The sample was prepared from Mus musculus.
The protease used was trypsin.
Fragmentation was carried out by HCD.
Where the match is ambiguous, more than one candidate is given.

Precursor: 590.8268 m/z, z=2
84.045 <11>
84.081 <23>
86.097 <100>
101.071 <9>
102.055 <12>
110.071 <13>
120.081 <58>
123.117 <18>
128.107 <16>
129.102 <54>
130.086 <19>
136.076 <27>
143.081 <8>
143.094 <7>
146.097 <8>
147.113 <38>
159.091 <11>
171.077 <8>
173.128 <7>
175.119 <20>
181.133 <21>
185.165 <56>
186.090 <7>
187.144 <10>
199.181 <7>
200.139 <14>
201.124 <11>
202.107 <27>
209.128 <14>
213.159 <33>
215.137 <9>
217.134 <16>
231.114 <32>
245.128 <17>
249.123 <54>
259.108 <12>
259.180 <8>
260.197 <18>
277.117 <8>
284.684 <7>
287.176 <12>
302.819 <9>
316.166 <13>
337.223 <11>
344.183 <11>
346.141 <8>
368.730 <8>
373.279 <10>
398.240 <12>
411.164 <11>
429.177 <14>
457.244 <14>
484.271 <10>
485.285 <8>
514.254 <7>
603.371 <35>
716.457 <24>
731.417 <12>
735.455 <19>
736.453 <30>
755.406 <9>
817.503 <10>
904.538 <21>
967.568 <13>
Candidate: EFSTLTELLK
Estimated confidence: secure
Close rivals: nothing close
Modified residues: none | Monoisotopic mass: 1179.6387 Da | Error: +0.3 ppm | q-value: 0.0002 | Source protein: Zinc finger ZZ-type and EF-hand domain-containing protein 1 (Zzef1, Q5SSH7) | Protein's organism: Mus musculus | Order taken from the database: E1-F2, T6-E7
Ion assignments: {"84.05": "Imm-E-H2O", "84.08": "Imm-K-NH3", "86.10": "Imm-L/I", "102.06": "a1", "120.08": "Imm-F", "129.10": "y1-H2O", "130.09": "y1-NH3", "147.11": "y1", "249.12": "a2", "259.11": "b2-H2O", "260.20": "y2", "277.12": "b2", "344.18": "internal LTE", "346.14": "b3-H2O", "373.28": "y3", "603.37": "y5", "716.46": "y6", "817.50": "y7", "904.54": "y8"}